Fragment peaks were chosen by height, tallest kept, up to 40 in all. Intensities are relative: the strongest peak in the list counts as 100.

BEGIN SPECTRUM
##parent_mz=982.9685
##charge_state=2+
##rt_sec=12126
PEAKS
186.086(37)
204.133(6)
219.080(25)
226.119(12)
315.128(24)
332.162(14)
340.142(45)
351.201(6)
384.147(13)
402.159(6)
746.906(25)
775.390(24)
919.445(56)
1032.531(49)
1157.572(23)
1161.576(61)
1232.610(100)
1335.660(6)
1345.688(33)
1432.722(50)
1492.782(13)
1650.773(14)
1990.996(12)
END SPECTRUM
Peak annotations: y2 = 204.133, y3 = 351.201, y9 = 919.445, y10 = 1032.531, y11 = 1161.576, y12 = 1232.610, y13 = 1345.688, y14 = 1432.722, b2 = 186.086, b3 = 315.128, b4 = 402.159, b4-H2O = 384.147, int(SM) = 219.080, int(MSL) = 332.162
Sequence: NAESMSLAEIEN[Ammonia-loss]GIATFGK
Probability correct: 65%
Close rivals: none of these (confidence 35%)
Precursor neutral mass: 1963.922 Da

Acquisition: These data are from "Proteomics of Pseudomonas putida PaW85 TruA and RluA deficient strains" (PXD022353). Source organism: Pseudomonas putida KT2440. Conditions of this sample: strain: PaW85 (KT2440 isogenic); material: whole cells; genotype: rluA deletion; medium: M9 glucose + casamino acids; time: mid-log phase. Protein digestion was performed with trypsin. Instrument of acquisition: LTQ Orbitrap XL.